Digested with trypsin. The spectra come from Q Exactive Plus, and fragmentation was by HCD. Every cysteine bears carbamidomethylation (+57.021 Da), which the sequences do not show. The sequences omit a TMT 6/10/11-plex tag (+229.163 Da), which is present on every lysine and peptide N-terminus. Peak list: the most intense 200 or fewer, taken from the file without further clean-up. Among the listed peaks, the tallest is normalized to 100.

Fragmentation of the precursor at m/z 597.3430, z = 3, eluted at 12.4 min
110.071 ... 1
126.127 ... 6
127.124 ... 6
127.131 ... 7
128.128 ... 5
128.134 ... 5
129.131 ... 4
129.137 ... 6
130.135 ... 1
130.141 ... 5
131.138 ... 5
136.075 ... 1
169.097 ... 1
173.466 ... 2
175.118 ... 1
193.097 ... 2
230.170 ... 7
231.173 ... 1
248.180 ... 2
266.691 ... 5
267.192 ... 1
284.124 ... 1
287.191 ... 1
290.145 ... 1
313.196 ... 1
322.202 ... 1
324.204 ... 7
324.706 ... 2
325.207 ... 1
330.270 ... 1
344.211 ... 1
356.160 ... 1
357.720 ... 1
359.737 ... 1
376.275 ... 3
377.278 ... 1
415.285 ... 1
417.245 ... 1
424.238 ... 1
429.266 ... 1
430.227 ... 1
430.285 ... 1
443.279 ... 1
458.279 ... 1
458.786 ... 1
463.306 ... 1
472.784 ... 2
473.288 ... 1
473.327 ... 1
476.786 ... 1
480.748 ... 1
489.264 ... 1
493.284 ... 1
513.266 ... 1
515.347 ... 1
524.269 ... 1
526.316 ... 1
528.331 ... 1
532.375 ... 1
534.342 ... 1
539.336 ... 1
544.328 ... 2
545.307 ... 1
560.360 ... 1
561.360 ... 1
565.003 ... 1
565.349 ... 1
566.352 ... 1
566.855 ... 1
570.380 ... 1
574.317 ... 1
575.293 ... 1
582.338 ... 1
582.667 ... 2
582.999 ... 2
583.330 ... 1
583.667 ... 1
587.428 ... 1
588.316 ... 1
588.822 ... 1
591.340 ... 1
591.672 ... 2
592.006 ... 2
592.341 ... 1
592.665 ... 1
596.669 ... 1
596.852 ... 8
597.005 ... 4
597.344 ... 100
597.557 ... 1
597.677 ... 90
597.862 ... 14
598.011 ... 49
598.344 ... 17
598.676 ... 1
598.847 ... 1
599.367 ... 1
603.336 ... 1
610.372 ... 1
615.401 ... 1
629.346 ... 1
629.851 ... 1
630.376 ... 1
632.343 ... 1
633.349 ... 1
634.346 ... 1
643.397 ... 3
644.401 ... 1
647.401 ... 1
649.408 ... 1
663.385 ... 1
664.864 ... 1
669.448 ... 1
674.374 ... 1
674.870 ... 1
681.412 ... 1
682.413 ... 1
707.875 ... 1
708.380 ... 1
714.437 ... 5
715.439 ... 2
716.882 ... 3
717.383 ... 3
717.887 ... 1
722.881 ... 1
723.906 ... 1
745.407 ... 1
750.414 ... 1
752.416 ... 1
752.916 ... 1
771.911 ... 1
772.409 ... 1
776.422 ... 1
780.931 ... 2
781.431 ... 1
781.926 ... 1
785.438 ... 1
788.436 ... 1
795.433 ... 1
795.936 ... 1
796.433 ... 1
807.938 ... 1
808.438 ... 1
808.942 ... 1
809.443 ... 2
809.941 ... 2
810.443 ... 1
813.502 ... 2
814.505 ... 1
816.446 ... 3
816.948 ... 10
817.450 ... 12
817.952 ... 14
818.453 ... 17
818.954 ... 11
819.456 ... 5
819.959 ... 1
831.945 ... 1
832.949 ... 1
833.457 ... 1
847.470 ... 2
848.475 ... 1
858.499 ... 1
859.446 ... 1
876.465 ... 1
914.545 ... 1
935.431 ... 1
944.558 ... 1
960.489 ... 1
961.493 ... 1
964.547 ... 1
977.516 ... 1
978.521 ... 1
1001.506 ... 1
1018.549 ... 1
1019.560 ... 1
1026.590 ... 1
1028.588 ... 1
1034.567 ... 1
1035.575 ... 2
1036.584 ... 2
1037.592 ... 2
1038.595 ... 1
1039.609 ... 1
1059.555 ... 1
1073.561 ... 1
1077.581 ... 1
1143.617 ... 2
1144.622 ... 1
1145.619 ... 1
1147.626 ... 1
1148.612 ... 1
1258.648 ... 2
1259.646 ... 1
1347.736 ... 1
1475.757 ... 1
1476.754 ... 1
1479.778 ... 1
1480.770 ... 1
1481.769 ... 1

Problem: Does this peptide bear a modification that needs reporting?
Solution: Nope.

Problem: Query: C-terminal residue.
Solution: Lysine, written K.

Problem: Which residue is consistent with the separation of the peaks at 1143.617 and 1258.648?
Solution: The step is 115.031; aspartate (D) has residue mass 115.027 and matches it.

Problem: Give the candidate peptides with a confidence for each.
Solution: GGVTVAVTNDDRK (prob. 99%)

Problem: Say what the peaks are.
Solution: tag reporter 126.127, tag reporter 127.124, tag reporter 127.131, tag reporter 128.128, tag reporter 128.134, tag reporter 129.131, tag reporter 129.137, tag reporter 130.135, tag reporter 130.141, tag reporter 131.138, intact tag 230.170, intact tag M+1 231.173, y(2)²⁺ 266.691, y(2)²⁺ M+1 267.192, b(1) 287.191, y(3)²⁺ 324.204, y(3)²⁺ M+1 324.706, y(3)²⁺ M+2 325.207, b(2) 344.211, y(1) 376.275, y(1) M+1 377.278, a(3) 415.285, y(5)-NH3²⁺ 430.227, b(3) 443.279, y(6)-NH3²⁺ 480.748, y(6)²⁺ 489.264, y(2)-NH3 515.347, b(4)-H2O 526.316, y(2) 532.375, b(4) 544.328, y(8)²⁺ 574.317, p-H2O³⁺ 591.340, p-NH3³⁺ 591.672, p-NH3³⁺ M+1 592.006, p-NH3³⁺ M+2 592.341, p³⁺ 597.344, p³⁺ M+1 597.677, p³⁺ M+2 598.011, p³⁺ M+3 598.344, a(5) 615.401, y(3)-NH3 630.376, b(5) 643.397, b(5) M+1 644.401, y(3) 647.401, y(10)²⁺ 674.374, y(10)²⁺ M+1 674.870, b(12)²⁺ 707.875, b(12)²⁺ M+1 708.380, b(6) 714.437, b(6) M+1 715.439, y(11)²⁺ 723.906, y(4)-NH3 745.407, y(12)²⁺ 752.416, y(12)²⁺ M+1 752.916, b(7) 813.502, b(7) M+1 814.505, y(5)-NH3 859.446, y(5) 876.465, b(8) 914.545, y(6)-NH3 960.489, y(6)-NH3 M+1 961.493, y(6) 977.516, y(6) M+1 978.521, b(9) 1028.588, y(7)-NH3 1059.555, b(10) 1143.617, b(10) M+1 1144.622, b(10) M+2 1145.619, y(8) 1147.626, b(11) 1258.648, b(11) M+1 1259.646, y(10) 1347.736

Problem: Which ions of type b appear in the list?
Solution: b1, b2, b3, b4, b5, b6, b7, b8, b9, b10, b11 and b12.

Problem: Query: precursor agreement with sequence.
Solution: The m/z should be 597.3439 in theory, so the error is -1.6 ppm.

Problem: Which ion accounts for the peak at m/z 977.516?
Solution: The peak at m/z 977.516 belongs to y(6), i.e. the last 6 residues (TNDDRK), charge 1+.

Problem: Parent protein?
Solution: cyclin-dependent kinase (CTHT_0071000, G0SFI9, Chaetomium thermophilum), residues 107 to 119.